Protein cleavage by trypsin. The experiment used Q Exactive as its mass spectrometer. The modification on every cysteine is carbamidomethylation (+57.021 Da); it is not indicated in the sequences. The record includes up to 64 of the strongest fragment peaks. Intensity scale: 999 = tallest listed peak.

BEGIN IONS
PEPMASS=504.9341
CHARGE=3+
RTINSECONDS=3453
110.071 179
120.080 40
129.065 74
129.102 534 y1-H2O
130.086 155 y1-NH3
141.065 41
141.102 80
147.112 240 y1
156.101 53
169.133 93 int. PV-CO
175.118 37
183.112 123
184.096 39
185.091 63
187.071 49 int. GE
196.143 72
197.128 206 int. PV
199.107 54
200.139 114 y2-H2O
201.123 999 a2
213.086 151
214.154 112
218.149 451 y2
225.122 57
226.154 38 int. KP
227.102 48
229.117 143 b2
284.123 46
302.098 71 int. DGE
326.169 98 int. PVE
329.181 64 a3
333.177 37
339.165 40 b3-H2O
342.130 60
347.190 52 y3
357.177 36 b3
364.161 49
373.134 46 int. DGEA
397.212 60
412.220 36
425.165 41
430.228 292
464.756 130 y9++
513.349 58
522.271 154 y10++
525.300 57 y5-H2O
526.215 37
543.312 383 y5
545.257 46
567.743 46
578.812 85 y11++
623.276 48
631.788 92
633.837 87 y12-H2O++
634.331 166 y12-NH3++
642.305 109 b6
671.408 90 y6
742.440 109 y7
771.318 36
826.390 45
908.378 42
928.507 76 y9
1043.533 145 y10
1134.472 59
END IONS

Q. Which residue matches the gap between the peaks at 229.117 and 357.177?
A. The gap equals 128.060 and corresponds to glutamine (Q), which has a residue mass of 128.059.

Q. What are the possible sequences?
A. DIQIDGEAKPVEAK - firm

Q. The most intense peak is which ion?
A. You are looking at a2 at m/z 201.123, which corresponds to the first 2 residues (DI), charge 1+, minus CO.

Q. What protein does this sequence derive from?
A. FixB (MEDL_53655, A0A8S3U590), residues 339 to 352.